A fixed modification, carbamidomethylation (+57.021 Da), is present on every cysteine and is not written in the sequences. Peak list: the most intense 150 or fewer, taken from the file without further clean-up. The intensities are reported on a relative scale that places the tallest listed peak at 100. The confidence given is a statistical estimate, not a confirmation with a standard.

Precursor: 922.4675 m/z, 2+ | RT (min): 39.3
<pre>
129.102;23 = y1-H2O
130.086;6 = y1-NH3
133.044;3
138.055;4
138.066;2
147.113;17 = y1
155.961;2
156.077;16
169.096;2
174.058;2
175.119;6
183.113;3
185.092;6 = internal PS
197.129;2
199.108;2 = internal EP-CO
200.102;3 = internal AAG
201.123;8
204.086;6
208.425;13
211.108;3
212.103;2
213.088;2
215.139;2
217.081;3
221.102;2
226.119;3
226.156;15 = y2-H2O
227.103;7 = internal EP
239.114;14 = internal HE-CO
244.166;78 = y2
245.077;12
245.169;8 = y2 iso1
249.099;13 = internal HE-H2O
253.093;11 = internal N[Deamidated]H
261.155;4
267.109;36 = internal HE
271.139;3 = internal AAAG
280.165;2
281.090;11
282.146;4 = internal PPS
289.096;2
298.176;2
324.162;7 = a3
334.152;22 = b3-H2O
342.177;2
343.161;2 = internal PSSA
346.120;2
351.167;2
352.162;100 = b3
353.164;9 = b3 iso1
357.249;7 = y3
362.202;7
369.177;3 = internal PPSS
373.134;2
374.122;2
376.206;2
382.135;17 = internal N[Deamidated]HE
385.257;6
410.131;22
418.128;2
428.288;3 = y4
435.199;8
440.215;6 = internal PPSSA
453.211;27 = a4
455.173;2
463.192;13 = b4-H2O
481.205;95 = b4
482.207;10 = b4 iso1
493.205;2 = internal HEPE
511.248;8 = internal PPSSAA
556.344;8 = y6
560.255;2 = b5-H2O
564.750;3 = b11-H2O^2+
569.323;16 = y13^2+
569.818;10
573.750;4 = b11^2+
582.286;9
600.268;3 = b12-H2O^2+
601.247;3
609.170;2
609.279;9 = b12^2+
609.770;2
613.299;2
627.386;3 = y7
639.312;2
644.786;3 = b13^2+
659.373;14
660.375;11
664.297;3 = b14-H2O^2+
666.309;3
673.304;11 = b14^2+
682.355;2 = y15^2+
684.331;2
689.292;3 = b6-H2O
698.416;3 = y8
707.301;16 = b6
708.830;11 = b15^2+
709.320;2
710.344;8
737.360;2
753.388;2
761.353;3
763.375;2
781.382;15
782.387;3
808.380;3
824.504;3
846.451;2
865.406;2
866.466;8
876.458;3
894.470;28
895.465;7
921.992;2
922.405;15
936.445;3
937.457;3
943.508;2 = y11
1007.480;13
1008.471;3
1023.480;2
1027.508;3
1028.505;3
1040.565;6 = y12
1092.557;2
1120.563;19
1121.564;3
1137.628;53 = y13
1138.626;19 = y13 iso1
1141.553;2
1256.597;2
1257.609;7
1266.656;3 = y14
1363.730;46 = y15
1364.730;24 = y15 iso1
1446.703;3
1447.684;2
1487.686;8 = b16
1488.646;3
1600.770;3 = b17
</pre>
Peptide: VN[Deamidated]HEPEPPSSAAAGAALPK (very high)
Modifications: deamidation on N2
Elemental formula: C80H126N22O28
Mass error: +5.0 ppm
Matched intensity: 67%
Bond coverage: 14 of 18
Organism: Felis catus
Observed mass: 1842.920 Da

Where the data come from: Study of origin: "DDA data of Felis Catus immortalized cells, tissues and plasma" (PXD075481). The sample originates from Felis catus. Peptides were generated by digestion with trypsin. These are HCD spectra acquired on Q Exactive HF.